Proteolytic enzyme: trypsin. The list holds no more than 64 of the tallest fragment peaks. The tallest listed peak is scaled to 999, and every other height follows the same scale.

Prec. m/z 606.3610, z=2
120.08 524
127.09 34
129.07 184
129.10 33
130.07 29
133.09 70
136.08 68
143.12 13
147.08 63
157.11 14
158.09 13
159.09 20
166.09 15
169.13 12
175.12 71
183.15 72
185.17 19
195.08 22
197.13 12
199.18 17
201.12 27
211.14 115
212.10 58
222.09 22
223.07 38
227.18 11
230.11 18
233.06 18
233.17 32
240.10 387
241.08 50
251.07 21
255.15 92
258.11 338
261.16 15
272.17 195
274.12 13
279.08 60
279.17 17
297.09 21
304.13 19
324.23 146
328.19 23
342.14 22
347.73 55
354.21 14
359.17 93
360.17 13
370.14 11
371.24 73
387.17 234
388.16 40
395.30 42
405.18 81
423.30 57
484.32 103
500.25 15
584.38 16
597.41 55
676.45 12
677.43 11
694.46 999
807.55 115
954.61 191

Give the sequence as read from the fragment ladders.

The neutral mass is 1210.707 Da for the 2+ precursor at m/z 606.3610.

y ions: C-terminus first, starting mass water plus a proton (19.018):
y1 175.12: +156.10 = R
y2 272.17: +97.05 = P
y3 371.24: +99.07 = V
y4 484.32: +113.08 = L/I
y5 597.41: +113.09 = L/I
y6 694.46: +97.05 = P
y7 807.55: +113.09 = L/I
y8 954.61: +147.06 = F
Whole peptide (MH+) minus the last y ion: 257.10 = perhaps A + W, or E + Q (order unknown)

b ladder as read from the N-terminus, with a proton (1.007) as the base:
b2 258.11: +257.10 = perhaps A + W, or E + Q (order unknown)
b3 405.18: +147.07 = F

What the steps support is [gap 257.10]FLPLLVPR; they leave the rest open. Read L as L or I.

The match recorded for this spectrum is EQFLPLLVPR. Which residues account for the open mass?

Gap 257.10 -> EQ (257.101)
Whole peptide: calculated 1210.707 Da, measured 1210.707.

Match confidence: almost certain, 99%
Labelled peaks: imm. F at 120.08, y1-H2O at 157.11, y1-NH3 at 158.09, internal VP-CO at 169.13, y1 at 175.12, internal LP-CO at 183.15, internal VP at 197.13, internal LL-CO at 199.18, internal LP at 211.14, internal LL at 227.18, a2 at 230.11, internal FL-CO at 233.17, b2-H2O at 240.10, b2-NH3 at 241.08, y2-NH3 at 255.15, b2 at 258.11, internal FL at 261.16, y2 at 272.17, internal LPL at 324.23, y6²⁺ at 347.73, y3-NH3 at 354.21, y3 at 371.24, b3-H2O at 387.17, b3 at 405.18, internal PLLV at 423.30, y4 at 484.32, b4-H2O at 500.25, y5 at 597.41, y6-NH3 at 677.43, y6 at 694.46, y7 at 807.55, y8 at 954.61